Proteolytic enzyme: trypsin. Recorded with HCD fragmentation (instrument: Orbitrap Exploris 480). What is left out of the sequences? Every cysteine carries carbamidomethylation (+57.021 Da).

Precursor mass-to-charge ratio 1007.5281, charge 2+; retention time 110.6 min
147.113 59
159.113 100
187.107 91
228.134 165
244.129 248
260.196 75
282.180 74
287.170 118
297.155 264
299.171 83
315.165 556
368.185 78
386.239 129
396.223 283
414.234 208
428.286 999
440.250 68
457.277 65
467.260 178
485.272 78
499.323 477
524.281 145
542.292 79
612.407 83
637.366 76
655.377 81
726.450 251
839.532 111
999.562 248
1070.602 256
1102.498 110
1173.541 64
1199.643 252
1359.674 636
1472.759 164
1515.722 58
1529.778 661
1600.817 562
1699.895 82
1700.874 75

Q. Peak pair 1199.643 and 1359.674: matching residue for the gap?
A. The step is 160.031; cysteine (C) with carbamidomethylation has residue mass 160.031 and matches it.

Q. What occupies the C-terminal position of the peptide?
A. The residue is lysine (K).

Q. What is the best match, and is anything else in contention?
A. SVGAVAGLCEACINIAPALK, probability 0.99

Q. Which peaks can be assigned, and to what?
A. y1 = 147.11; a2 = 159.11; b2 = 187.11; internal-IN = 228.13; b3 = 244.13; y2 = 260.20; internal-IAP = 282.18; a4 = 287.17; b4-H2O = 297.16; internal-NIA = 299.17; b4 = 315.17; a5 = 386.24; b5-H2O = 396.22; b5 = 414.23; y4 = 428.29; a6 = 457.28; b6-H2O = 467.26; b6 = 485.27; y5 = 499.32; b7-H2O = 524.28; b7 = 542.29; y6 = 612.41; b8-H2O = 637.37; b8 = 655.38; y7 = 726.45; y8 = 839.53; y9 = 999.56; y10 = 1070.60; y11 = 1199.64; y12 = 1359.67; y13 = 1472.76; b15 = 1515.72; y14 = 1529.78; y15 = 1600.82; y16 = 1699.90

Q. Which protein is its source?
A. Malate dehydrogenase (mdh, O33525, Rhizobium johnstonii), residues 301 to 320; it is shared, with other genes numbering 1.

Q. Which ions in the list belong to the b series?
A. b2, b3, b4, b5, b6, b7, b8 and b15.